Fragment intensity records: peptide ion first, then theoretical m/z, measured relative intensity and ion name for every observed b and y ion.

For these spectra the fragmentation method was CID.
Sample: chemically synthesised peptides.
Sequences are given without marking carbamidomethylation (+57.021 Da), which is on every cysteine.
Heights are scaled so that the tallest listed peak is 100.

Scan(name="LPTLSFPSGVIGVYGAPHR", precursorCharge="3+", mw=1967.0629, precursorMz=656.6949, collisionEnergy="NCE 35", msms={205.12: (1, "y3++"), 211.14: (3, "b2+"), 240.64: (1, "y4++"), 269.15: (2, "y5++"), 312.18: (7, "y2+"), 312.19: (7, "b3+"), 350.68: (17, "y6++"), 400.21: (7, "y7++"), 409.23: (43, "y3+"), 425.28: (7, "b4+"), 428.72: (11, "y8++"), 480.27: (20, "y4+"), 485.27: (15, "y9++"), 512.31: (14, "b5+"), 534.80: (3, "y10++"), 537.29: (100, "y5+"), 563.31: (2, "y11++"), 606.83: (3, "y12++"), 659.38: (2, "b6+"), 700.35: (88, "y6+"), 728.89: (11, "y14++"), 756.43: (3, "b7+"), 772.40: (28, "y15++"), 799.42: (16, "y7+"), 828.95: (9, "y16++"), 843.46: (4, "b8+"), 856.44: (48, "y8+"), 879.47: (43, "y17++"), 897.48: (16, "b18++"), 900.48: (10, "b9+"), 928.00: (2, "y18++"), 969.53: (9, "y9+"), 999.55: (32, "b10+"), 1068.59: (1, "y10+"), 1112.64: (14, "b11+"), 1125.62: (1, "y11+"), 1169.66: (31, "b12+"), 1212.65: (1, "y12+"), 1268.72: (13, "b13+"), 1309.70: (1, "y13+"), 1431.79: (1, "b14+"), 1456.77: (1, "y14+"), 1488.81: (1, "b15+"), 1543.80: (1, "y15+"), 1559.85: (1, "b16+"), 1656.89: (1, "y16+"), 1656.90: (1, "b17+")})

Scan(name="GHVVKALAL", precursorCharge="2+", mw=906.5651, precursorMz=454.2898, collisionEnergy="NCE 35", msms={132.10: (2, "y1+"), 195.09: (92, "b2+"), 197.12: (1, "b4++"), 203.14: (15, "y2+"), 258.18: (1, "y5++"), 261.16: (1, "b5++"), 294.16: (66, "b3+"), 296.68: (4, "b6++"), 307.72: (1, "y6++"), 316.22: (1, "y3+"), 353.22: (16, "b7++"), 357.25: (9, "y7++"), 387.26: (3, "y4+"), 388.74: (66, "b8++"), 393.22: (18, "b4+"), 425.78: (13, "y8++"), 515.36: (17, "y5+"), 521.32: (4, "b5+"), 592.36: (15, "b6+"), 614.42: (93, "y6+"), 705.44: (25, "b7+"), 713.49: (100, "y7+"), 776.48: (19, "b8+")})

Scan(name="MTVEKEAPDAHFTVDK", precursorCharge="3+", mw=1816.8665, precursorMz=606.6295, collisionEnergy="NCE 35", msms={181.11: (3, "y3++"), 233.10: (12, "b2+"), 262.14: (13, "y2+"), 295.15: (2, "b5++"), 305.17: (1, "y5++"), 332.16: (3, "b3+"), 361.21: (8, "y3+"), 373.70: (20, "y6++"), 395.19: (2, "b7++"), 409.21: (100, "y7++"), 461.21: (13, "b4+"), 462.26: (20, "y4+"), 466.73: (4, "y8++"), 501.23: (10, "b9++"), 515.25: (27, "y9++"), 550.77: (39, "y10++"), 589.30: (88, "b5+"), 609.32: (9, "y5+"), 615.29: (3, "y11++"), 678.82: (9, "b12++"), 679.34: (48, "y12++"), 718.34: (17, "b6+"), 729.34: (14, "b13++"), 743.86: (41, "y13++"), 746.38: (16, "y6+"), 778.87: (15, "b14++"), 789.38: (26, "b7+"), 793.40: (75, "y14++"), 817.42: (12, "y7+"), 836.39: (100, "b15++"), 843.92: (38, "y15++"), 886.43: (2, "b8+"), 932.45: (7, "y8+"), 1001.46: (61, "b9+"), 1029.50: (15, "y9+"), 1072.50: (15, "b10+"), 1100.54: (6, "y10+"), 1209.56: (1, "b11+"), 1229.58: (4, "y11+"), 1356.63: (1, "b12+")})

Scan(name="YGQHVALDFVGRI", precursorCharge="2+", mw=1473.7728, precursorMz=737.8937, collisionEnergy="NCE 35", msms={221.09: (1, "b2+"), 288.20: (1, "y2+"), 345.22: (7, "y3+"), 349.15: (2, "b3+"), 353.70: (1, "y6++"), 385.20: (1, "b7++"), 410.24: (1, "y7++"), 444.29: (4, "y4+"), 486.21: (11, "b4+"), 495.29: (1, "y9++"), 516.25: (1, "b9++"), 563.82: (21, "y10++"), 585.28: (43, "b5+"), 591.36: (35, "y5+"), 594.30: (1, "b11++"), 627.85: (1, "y11++"), 656.32: (17, "b6+"), 656.36: (17, "y12++"), 672.35: (17, "b12++"), 706.39: (22, "y6+"), 769.40: (10, "b7+"), 819.47: (22, "y7+"), 884.43: (20, "b8+"), 890.51: (100, "y8+"), 989.58: (35, "y9+"), 1031.49: (5, "b9+"), 1126.64: (14, "y10+"), 1130.56: (8, "b10+"), 1187.58: (1, "b11+"), 1254.70: (1, "y11+"), 1311.72: (1, "y12+"), 1343.69: (1, "b12+")})

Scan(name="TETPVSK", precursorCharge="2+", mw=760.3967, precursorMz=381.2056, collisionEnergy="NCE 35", msms={147.11: (2, "y1+"), 231.10: (49, "b2+"), 234.14: (3, "y2+"), 266.16: (1, "y5++"), 330.68: (1, "y6++"), 332.15: (7, "b3+"), 333.21: (1, "y3+"), 429.20: (1, "b4+"), 430.27: (13, "y4+"), 528.27: (2, "b5+"), 531.31: (100, "y5+"), 615.30: (2, "b6+"), 660.36: (3, "y6+")})

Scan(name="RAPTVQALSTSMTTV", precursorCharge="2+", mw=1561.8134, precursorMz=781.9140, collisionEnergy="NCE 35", msms={219.13: (1, "y2+"), 228.15: (1, "b2+"), 320.18: (10, "y3+"), 325.20: (1, "b3+"), 362.71: (1, "b7++"), 419.25: (1, "b8++"), 426.25: (10, "b4+"), 451.22: (5, "y4+"), 462.77: (3, "b9++"), 513.29: (6, "b10++"), 525.31: (16, "b5+"), 538.25: (13, "y5+"), 556.81: (4, "b11++"), 622.33: (12, "b12++"), 639.30: (21, "y6+"), 653.37: (22, "b6+"), 672.85: (57, "b13++"), 723.37: (74, "b14++"), 724.41: (26, "b7+"), 726.33: (53, "y7+"), 837.49: (100, "b8+"), 839.42: (13, "y8+"), 910.46: (13, "y9+"), 924.53: (34, "b9+"), 1025.57: (41, "b10+"), 1038.51: (15, "y10+"), 1112.61: (20, "b11+"), 1137.58: (3, "y11+"), 1243.65: (41, "b12+"), 1335.68: (9, "y13+"), 1344.69: (20, "b13+")})

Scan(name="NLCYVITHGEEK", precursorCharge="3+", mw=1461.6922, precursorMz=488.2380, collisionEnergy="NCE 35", msms={147.11: (1, "y1+"), 203.10: (1, "y3++"), 228.13: (9, "b2+"), 276.16: (3, "y2+"), 300.14: (1, "y5++"), 350.67: (1, "y6++"), 388.16: (4, "b3+"), 405.20: (1, "y3+"), 407.21: (5, "y7++"), 456.74: (5, "y8++"), 462.22: (1, "y4+"), 529.76: (1, "b9++"), 538.27: (18, "y9++"), 551.23: (1, "b4+"), 594.28: (3, "b10++"), 599.28: (1, "y5+"), 618.29: (100, "y10++"), 650.30: (2, "b5+"), 674.83: (8, "y11++"), 700.33: (2, "y6+"), 763.38: (1, "b6+"), 813.41: (1, "y7+"), 864.43: (1, "b7+"), 912.48: (1, "y8+"), 1001.49: (1, "b8+"), 1075.54: (1, "y9+")})

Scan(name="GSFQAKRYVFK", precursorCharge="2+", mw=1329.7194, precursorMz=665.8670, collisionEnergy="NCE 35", msms={292.13: (4, "b3+"), 294.18: (48, "y2+"), 310.16: (8, "b6++"), 388.21: (5, "b7++"), 393.25: (9, "y3+"), 420.19: (6, "b4+"), 456.28: (14, "y7++"), 469.75: (6, "b8++"), 491.22: (13, "b5+"), 519.28: (50, "b9++"), 520.31: (28, "y8++"), 556.31: (18, "y4+"), 592.81: (99, "b10++"), 593.84: (39, "y9++"), 619.32: (6, "b6+"), 637.36: (17, "y10++"), 712.41: (37, "y5+"), 775.42: (17, "b7+"), 840.51: (42, "y6+"), 911.55: (36, "y7+"), 938.48: (13, "b8+"), 1037.55: (100, "b9+"), 1039.60: (10, "y8+"), 1184.62: (42, "b10+"), 1186.67: (2, "y9+")})

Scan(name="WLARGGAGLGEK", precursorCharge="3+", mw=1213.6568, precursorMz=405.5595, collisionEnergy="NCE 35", msms={138.58: (1, "y2++"), 147.11: (1, "y1+"), 167.09: (1, "y3++"), 223.63: (1, "y4++"), 252.14: (1, "y5++"), 264.16: (1, "b4++"), 276.16: (1, "y2+"), 287.66: (1, "y6++"), 300.17: (11, "b2+"), 316.17: (1, "y7++"), 321.18: (1, "b6++"), 333.18: (2, "y3+"), 356.70: (1, "b7++"), 371.21: (1, "b3+"), 422.74: (2, "y9++"), 441.75: (1, "b9++"), 446.26: (1, "y4+"), 458.25: (100, "y10++"), 470.26: (1, "b10++"), 503.28: (1, "y5+"), 514.80: (66, "y11++"), 527.31: (1, "b4+"), 534.78: (3, "b11++"), 574.32: (1, "y6+"), 584.33: (1, "b5+"), 631.34: (1, "y7+"), 641.35: (1, "b6+"), 688.36: (1, "y8+"), 712.39: (1, "b7+"), 769.41: (1, "b8+"), 844.46: (1, "y9+"), 882.49: (1, "b9+"), 939.52: (1, "b10+")})

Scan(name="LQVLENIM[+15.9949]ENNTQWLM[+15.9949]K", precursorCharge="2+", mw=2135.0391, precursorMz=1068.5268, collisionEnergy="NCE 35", msms={341.22: (11, "b3+"), 407.23: (31, "y3+"), 454.30: (7, "b4+"), 583.34: (11, "b5+"), 590.28: (1, "y9++"), 593.31: (64, "y4+"), 697.39: (12, "b6+"), 720.34: (2, "y11++"), 721.37: (20, "y5+"), 777.36: (3, "y12++"), 810.47: (33, "b7+"), 822.42: (29, "y6+"), 841.88: (3, "y13++"), 898.42: (22, "y14++"), 936.46: (27, "y7+"), 947.96: (13, "y15++"), 957.51: (16, "b8+"), 1011.98: (5, "y16++"), 1050.50: (63, "y8+"), 1086.55: (9, "b9+"), 1179.55: (49, "y9+"), 1200.59: (12, "b10+"), 1314.64: (15, "b11+"), 1326.58: (100, "y10+"), 1415.68: (14, "b12+"), 1439.67: (27, "y11+"), 1543.74: (29, "b13+"), 1553.71: (52, "y12+"), 1682.75: (30, "y13+"), 1729.82: (19, "b14+"), 1795.84: (12, "y14+"), 1842.91: (11, "b15+"), 1894.90: (4, "y15+"), 1989.94: (3, "b16+")})

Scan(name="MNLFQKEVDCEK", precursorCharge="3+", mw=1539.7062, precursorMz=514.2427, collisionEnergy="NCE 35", msms={147.11: (1, "y1+"), 246.09: (17, "b2+"), 276.11: (2, "y4++"), 276.16: (2, "y2+"), 359.17: (10, "b3+"), 381.70: (3, "b6++"), 436.19: (13, "y3+"), 446.22: (9, "b7++"), 454.21: (8, "y7++"), 506.24: (2, "b4+"), 518.24: (2, "y8++"), 551.21: (25, "y4+"), 553.27: (6, "b9++"), 591.78: (33, "y9++"), 633.29: (1, "b10++"), 634.30: (3, "b5+"), 648.32: (98, "y10++"), 650.28: (15, "y5+"), 697.81: (8, "b11++"), 705.34: (100, "y11++"), 762.40: (2, "b6+"), 779.32: (7, "y6+"), 891.44: (2, "b7+"), 907.42: (1, "y7+"), 990.51: (1, "b8+"), 1035.48: (1, "y8+"), 1105.53: (1, "b9+"), 1182.55: (1, "y9+"), 1265.57: (1, "b10+")})

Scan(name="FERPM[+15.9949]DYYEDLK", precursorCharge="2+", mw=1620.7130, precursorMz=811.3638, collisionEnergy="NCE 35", msms={260.20: (29, "y2+"), 277.12: (2, "b2+"), 375.22: (10, "y3+"), 415.70: (1, "y6++"), 433.22: (12, "b3+"), 473.21: (1, "y7++"), 478.20: (2, "b7++"), 504.27: (5, "y4+"), 530.27: (1, "b4+"), 559.73: (7, "b8++"), 595.26: (1, "y9++"), 624.26: (6, "b9++"), 667.33: (8, "y5+"), 673.31: (25, "y10++"), 677.31: (6, "b5+"), 681.77: (20, "b10++"), 737.83: (4, "y11++"), 738.31: (13, "b11++"), 792.33: (67, "b6+"), 830.39: (58, "y6+"), 945.42: (4, "y7+"), 955.40: (11, "b7+"), 1092.46: (1, "y8+"), 1118.46: (12, "b8+"), 1189.51: (13, "y9+"), 1247.50: (20, "b9+"), 1345.61: (2, "y10+"), 1362.53: (100, "b10+"), 1474.65: (1, "y11+"), 1475.61: (29, "b11+")})

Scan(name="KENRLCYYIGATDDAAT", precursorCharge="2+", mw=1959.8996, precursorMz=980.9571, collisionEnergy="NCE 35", msms={372.19: (1, "b3+"), 377.17: (1, "y4+"), 492.19: (1, "y5+"), 528.29: (3, "b4+"), 564.27: (1, "b8++"), 593.24: (2, "y6+"), 620.81: (6, "b9++"), 641.37: (5, "b5+"), 649.32: (2, "b10++"), 664.28: (1, "y7+"), 684.84: (8, "b11++"), 721.30: (6, "y8+"), 735.36: (5, "b12++"), 792.88: (36, "b13++"), 795.37: (1, "y14++"), 801.40: (5, "b6+"), 834.38: (7, "y9+"), 850.39: (41, "b14++"), 852.39: (2, "y15++"), 885.91: (35, "b15++"), 916.91: (4, "y16++"), 921.43: (100, "b16++"), 964.47: (15, "b7+"), 997.45: (2, "y10+"), 1127.53: (23, "b8+"), 1160.51: (2, "y11+"), 1240.61: (57, "b9+"), 1297.64: (9, "b10+"), 1320.54: (2, "y12+"), 1368.67: (18, "b11+"), 1433.63: (1, "y13+"), 1469.72: (2, "b12+"), 1584.75: (3, "b13+"), 1589.73: (1, "y14+"), 1699.77: (1, "b14+"), 1703.77: (4, "y15+"), 1770.81: (1, "b15+"), 1832.81: (1, "y16+"), 1841.85: (1, "b16+")})